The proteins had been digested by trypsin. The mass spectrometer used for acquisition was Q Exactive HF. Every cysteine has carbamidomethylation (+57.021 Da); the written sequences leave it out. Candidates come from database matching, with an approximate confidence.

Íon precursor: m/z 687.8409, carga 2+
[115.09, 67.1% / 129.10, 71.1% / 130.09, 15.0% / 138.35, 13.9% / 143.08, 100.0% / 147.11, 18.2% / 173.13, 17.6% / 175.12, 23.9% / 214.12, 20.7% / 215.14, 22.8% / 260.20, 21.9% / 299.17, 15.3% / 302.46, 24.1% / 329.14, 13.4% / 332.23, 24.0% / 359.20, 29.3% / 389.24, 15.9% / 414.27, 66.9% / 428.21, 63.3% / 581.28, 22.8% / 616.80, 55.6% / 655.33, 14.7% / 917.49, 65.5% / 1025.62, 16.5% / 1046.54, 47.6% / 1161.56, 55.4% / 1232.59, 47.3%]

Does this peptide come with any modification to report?
Nope.

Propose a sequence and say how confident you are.
AAADEDELEVGKK (0.99)

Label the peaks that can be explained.
y1 +K = 147.11, y3 +GK = 332.23, y8 = 917.49, y9 +E = 1046.54, y10 +D = 1161.56, y10++ = 581.28, y11 +A = 1232.59, y11++ = 616.80, b2 +AA = 143.08, b3 +A = 214.12, b4 +D = 329.14, y1-H2O = 129.10, y1-NH3 = 130.09, y4-NH3 = 414.27, a2 = 115.09

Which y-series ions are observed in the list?
y1, y3, y8, y9, y10 and y11.